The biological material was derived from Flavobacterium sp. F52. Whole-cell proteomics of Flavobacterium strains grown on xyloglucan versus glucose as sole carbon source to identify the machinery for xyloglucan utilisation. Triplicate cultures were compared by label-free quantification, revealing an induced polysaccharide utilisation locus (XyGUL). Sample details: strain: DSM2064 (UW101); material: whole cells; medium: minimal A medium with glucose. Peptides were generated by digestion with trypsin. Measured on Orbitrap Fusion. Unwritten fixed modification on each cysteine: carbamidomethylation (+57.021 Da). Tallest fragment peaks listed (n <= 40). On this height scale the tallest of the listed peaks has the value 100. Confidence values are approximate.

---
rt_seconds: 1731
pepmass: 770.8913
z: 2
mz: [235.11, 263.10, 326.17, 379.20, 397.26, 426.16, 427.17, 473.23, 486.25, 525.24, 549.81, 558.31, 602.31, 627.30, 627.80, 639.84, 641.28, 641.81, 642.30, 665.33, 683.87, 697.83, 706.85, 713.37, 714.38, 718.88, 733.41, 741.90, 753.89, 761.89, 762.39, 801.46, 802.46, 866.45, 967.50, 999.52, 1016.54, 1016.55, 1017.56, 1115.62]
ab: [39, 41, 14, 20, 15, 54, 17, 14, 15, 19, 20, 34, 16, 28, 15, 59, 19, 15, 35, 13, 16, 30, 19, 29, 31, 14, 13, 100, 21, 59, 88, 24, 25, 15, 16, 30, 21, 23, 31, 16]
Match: DFYVNTFKEHLK
P(correct): 0.99
Next best: none
Molecular formula: C73H105N17O20
Calculated monoisotopic mass: 1539.7722 Da
Precursor mass error: -2.7 ppm
Matched intensity: 56%
Order taken from the database: N5-T6, F7-E9
Assignments: p-NH3++ at 762.39 | y10++ at 639.84 | p-H2O++ at 761.89 | b3 at 426.16 | b2 at 263.10 | a2 at 235.11 | y9++ at 558.31 | b11++ at 697.83 | y8-NH3 at 999.52 | y11++ at 713.37 | y6 isotope at 802.46 | y6 at 801.46 | y8 at 1016.55 | y9-NH3++ at 549.81 | b4 at 525.24 | b10++ at 641.28 | y9 at 1115.62 | y3 at 397.26